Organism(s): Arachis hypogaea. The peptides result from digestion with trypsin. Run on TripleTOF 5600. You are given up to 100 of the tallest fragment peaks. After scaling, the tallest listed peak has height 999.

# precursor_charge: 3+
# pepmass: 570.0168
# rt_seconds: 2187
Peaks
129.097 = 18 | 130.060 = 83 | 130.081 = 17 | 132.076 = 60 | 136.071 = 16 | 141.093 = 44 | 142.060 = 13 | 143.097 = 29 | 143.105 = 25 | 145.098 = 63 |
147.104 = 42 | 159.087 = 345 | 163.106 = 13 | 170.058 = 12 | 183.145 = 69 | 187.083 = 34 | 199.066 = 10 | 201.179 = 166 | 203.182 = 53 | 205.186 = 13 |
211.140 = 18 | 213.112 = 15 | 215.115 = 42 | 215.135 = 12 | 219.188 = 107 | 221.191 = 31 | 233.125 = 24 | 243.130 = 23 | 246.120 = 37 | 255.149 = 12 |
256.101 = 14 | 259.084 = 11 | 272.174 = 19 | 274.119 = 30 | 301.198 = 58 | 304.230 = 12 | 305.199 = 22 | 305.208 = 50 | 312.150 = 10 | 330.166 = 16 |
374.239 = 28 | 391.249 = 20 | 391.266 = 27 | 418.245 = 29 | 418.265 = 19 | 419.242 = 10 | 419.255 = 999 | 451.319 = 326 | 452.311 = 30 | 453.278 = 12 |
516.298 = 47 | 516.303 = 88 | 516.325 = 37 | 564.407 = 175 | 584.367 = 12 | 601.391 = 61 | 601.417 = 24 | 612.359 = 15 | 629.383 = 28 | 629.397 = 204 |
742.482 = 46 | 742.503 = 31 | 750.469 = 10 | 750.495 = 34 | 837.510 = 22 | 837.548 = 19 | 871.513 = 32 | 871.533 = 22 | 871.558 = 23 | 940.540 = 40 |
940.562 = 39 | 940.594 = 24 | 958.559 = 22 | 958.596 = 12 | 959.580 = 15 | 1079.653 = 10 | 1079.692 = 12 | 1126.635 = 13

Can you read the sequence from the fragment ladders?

The neutral mass calculated from the precursor m/z 570.0168 and charge 3+ is 1707.029 Da.

y series, read from the C-terminus, starting from water plus a proton (19.018):
y1 451.319: +432.301 = K(+304.21)
y2 564.407: +113.088 = L/I
y3 750.469: +186.062 = W
y4 837.510: +87.041 = S
y6 1079.653: +242.143 = a gap, perhaps E + L/I
Intact peptide (MH+) less the final y ion: 628.38 = an unresolved gap

Starting from a proton (1.007), the b series reads from the N-terminus:
b1 419.255: +418.248 = N with the terminal +304.21
b2 516.303: +97.048 = P
b3 629.397: +113.094 = L/I
b4 742.482: +113.085 = L/I
b5 871.513: +129.031 = E
b6 958.559: +87.046 = S
MH+ minus water minus the last b ion: 731.47 = an unresolved gap

Match = [iTRAQ8plex]-NPILESWIK[iTRAQ8plex], mass (calc.) = 1707.018 Da. The mass differences alone cannot distinguish L from I.

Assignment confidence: very strong
Marked peaks: 274.12 is internal-SW; 330.17 is internal-LES; 391.27 is a1; 419.26 is b1; 451.32 is y1; 516.30 is b2; 564.41 is y2; 601.39 is a3; 612.36 is b3-NH3; 629.40 is b3; 742.48 is b4; 750.47 is y3; 837.51 is y4; 871.51 is b5; 940.54 is b6-H2O; 958.56 is b6; 1079.65 is y6; 1126.64 is b7-H2O